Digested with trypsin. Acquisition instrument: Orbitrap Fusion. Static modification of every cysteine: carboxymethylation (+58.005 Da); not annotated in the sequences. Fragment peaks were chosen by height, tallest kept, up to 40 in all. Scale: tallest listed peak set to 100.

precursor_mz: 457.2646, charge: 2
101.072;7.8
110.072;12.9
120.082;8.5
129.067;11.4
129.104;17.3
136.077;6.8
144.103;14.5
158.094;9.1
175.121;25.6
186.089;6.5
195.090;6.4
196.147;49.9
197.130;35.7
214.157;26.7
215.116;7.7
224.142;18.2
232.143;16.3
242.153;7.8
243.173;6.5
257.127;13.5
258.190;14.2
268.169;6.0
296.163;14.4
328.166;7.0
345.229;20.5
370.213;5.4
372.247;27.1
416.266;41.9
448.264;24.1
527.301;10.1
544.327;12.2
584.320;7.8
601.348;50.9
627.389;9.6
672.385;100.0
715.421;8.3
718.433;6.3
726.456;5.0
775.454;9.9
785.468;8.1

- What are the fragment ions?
  101.072 a(1) | 129.067 internal AG | 158.094 y(1)-NH3 | 175.121 y(1) | 186.089 internal GQ | 214.157 a(2) | 215.116 y(2)-NH3 | 224.142 b(2)-H2O | 232.143 y(2) | 242.153 b(2) | 257.127 internal AGQ | 296.163 b(3)-NH3 | 328.166 internal AGQA | 345.229 y(3) | 370.213 b(4) | 416.266 y(4) | 448.264 prec-H2O^2+ | 527.301 y(5)-NH3 | 544.327 y(5) | 584.320 y(6)-NH3 | 601.348 y(6) | 672.385 y(7) | 785.468 y(8)

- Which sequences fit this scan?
  QLAGQALGR
Match probability: 99%

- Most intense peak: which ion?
  That's y(7) at m/z 672.385, in other words the last 7 residues (AGQALGR), charge 1+.

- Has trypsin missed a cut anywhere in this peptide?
  Count: 0.